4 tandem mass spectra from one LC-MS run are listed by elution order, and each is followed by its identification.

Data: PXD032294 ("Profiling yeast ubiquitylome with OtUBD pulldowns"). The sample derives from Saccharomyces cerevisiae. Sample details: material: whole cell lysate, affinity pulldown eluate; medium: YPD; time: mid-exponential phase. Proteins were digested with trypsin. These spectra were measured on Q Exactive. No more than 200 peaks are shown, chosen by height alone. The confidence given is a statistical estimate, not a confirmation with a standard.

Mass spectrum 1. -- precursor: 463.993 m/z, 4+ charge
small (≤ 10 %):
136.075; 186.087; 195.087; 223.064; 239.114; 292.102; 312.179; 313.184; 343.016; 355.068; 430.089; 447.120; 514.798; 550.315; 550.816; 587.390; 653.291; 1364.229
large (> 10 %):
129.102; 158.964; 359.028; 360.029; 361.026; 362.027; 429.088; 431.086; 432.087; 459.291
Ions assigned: 129.102 = y1-H2O; 459.291 = y4; 514.798 = y9 2+; 550.315 = y10 2+; 550.816 = y10 2+ M+1; 587.390 = y5; 653.291 = b6
ID: ITHGDETANAQQKPSKK 0.90

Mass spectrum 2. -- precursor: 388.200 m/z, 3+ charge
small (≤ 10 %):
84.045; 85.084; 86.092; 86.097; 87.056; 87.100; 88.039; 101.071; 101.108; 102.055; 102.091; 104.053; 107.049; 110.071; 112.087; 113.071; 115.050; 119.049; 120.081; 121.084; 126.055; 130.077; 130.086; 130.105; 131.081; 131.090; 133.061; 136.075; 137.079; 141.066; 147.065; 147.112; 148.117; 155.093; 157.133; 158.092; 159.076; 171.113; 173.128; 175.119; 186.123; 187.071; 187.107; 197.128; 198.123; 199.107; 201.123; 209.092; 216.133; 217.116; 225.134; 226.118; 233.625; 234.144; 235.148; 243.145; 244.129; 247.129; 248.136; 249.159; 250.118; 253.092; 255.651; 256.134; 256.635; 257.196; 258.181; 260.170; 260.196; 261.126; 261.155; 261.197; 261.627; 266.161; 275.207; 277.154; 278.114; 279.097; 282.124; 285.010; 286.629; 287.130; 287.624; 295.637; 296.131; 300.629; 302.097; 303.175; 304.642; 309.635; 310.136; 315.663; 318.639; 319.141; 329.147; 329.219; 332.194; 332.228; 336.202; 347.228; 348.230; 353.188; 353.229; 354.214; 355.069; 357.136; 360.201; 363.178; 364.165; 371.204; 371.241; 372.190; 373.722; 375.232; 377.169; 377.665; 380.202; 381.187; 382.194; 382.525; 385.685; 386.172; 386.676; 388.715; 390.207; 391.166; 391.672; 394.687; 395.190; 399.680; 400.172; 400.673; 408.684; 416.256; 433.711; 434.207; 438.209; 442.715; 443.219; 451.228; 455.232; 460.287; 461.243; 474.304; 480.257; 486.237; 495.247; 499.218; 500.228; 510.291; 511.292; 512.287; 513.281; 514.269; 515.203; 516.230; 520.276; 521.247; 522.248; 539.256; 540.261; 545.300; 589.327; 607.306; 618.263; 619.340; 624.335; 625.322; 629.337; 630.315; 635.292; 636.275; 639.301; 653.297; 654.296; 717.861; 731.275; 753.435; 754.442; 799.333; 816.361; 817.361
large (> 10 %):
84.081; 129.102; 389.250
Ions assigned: 84.081 = imm(K-NH3); 85.084 = imm(K-NH3) M+1; 86.097 = imm(L/I); 87.056 = imm(N); 87.100 = imm(L/I) M+1; 88.039 = imm(D); 101.108 = imm(K); 110.071 = imm(H); 129.102 = y1-H2O; 130.086 = y1-NH3; 130.105 = y1-H2O M+1; 131.090 = y1-NH3 M+1; 136.075 = imm(Y); 137.079 = imm(Y) M+1; 147.112 = y1; 148.117 = y1 M+1; 216.133 = y2-H2O; 217.116 = y2-NH3; 234.144 = y2; 235.148 = y2 M+1; 255.651 = y4 2+; 261.126 = b5-H2O 2+; 261.627 = b5-H2O 2+ M+1; 266.161 = b2; 318.639 = b6-NH3 2+; 319.141 = b6-NH3 2+ M+1; 329.219 = y3-H2O; 347.228 = y3; 348.230 = y3 M+1; 353.188 = a3; 363.178 = b3-H2O; 381.187 = b3; 382.194 = b3 M+1; 399.680 = b7-H2O 2+; 400.172 = b7-NH3 2+; 400.673 = b7-NH3 2+ M+1; 408.684 = b7 2+; 438.209 = b4; 500.228 = b9-NH3 2+; 510.291 = y4; 511.292 = y4 M+1; 521.247 = b5-H2O; 522.248 = b5-H2O M+1; 539.256 = b5; 540.261 = b5 M+1; 607.306 = y5-NH3; 624.335 = y5; 635.292 = b6-H2O; 636.275 = b6-NH3; 653.297 = b6; 654.296 = b6 M+1; 799.333 = b7-NH3; 816.361 = b7; 817.361 = b7 M+1
ID: HKDGTNYLSK 0.99

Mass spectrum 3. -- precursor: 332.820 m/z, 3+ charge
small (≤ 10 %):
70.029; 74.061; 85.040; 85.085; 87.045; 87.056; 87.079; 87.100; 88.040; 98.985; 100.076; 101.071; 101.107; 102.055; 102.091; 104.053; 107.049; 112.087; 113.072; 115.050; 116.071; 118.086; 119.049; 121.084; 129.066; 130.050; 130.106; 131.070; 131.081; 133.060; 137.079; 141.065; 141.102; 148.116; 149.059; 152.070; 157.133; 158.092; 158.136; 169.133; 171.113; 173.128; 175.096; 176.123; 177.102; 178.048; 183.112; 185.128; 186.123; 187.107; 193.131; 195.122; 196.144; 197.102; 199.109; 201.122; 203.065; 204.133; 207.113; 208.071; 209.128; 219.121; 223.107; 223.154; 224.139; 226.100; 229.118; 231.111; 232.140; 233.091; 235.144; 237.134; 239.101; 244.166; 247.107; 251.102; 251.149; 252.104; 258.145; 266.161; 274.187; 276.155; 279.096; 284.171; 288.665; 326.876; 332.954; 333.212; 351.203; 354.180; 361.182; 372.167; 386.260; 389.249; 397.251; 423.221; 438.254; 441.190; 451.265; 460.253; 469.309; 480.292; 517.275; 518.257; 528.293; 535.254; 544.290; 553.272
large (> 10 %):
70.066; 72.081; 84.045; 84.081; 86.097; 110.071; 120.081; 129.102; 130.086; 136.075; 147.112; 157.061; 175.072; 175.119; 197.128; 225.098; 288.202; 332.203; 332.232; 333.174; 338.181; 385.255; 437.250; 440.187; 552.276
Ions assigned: 74.061 = y1 2+; 84.081 = imm(K-NH3); 85.085 = imm(K-NH3) M+1; 86.097 = imm(L/I); 88.040 = imm(D); 101.107 = imm(K); 104.053 = imm(M); 110.071 = imm(H); 129.102 = y1-H2O; 130.086 = y1-NH3; 130.106 = y1-H2O M+1; 136.075 = imm(Y); 137.079 = imm(Y) M+1; 147.112 = y1; 148.116 = y1 M+1; 175.072 = a2; 203.065 = b2; 266.161 = y2-H2O; 284.171 = y2; 354.180 = y5 2+; 397.251 = y3; 480.292 = y4-CH4SO; 544.290 = y4
ID: SDSYM[Oxidation]LHK 0.99

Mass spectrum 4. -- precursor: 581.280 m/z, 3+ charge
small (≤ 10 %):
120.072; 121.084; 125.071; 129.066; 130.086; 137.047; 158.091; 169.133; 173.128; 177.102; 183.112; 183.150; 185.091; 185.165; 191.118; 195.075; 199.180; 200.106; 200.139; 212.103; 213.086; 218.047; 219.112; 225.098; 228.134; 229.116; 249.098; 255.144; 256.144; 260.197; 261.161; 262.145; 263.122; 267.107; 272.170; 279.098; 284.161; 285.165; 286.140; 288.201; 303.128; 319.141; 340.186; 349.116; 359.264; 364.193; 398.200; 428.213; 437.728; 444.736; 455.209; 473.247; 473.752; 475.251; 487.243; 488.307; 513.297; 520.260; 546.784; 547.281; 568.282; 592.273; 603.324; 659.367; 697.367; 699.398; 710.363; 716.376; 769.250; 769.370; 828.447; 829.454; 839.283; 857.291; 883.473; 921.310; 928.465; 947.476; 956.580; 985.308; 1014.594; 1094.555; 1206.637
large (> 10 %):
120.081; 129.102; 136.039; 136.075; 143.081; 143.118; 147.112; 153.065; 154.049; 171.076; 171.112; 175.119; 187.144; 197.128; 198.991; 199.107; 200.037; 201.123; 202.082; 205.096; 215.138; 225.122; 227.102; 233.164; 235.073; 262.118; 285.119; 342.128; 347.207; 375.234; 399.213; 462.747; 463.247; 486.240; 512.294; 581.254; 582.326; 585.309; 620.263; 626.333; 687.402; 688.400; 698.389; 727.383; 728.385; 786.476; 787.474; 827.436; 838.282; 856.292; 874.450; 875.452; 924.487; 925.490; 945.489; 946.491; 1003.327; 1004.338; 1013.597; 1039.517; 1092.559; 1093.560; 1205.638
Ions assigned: 120.081 = imm(F); 121.084 = imm(F) M+1; 158.091 = y1-NH3; 171.076 = b2-CH4SO; 175.119 = y1; 235.073 = b2; 285.119 = b3-CH4SO; 288.201 = y2; 303.128 = int NST; 349.116 = b3; 364.193 = y6 2+; 375.234 = y3; 437.728 = y7 2+; 473.247 = y8 2+; 473.752 = y8 2+ M+1; 512.294 = y4; 513.297 = y4 M+1; 546.784 = y9 2+; 547.281 = y9 2+ M+1; 603.324 = y10 2+; 626.333 = y5; 697.367 = y12 2+; 710.363 = y6-NH3; 727.383 = y6; 728.385 = y6 M+1; 874.450 = y7; 875.452 = y7 M+1; 928.465 = y8-NH3; 945.489 = y8; 946.491 = y8 M+1; 1092.559 = y9; 1093.560 = y9 M+1; 1094.555 = y9 M+2; 1205.638 = y10; 1206.637 = y10 M+1
ID: SM[Oxidation]NSTLFAFTNHSLR 0.99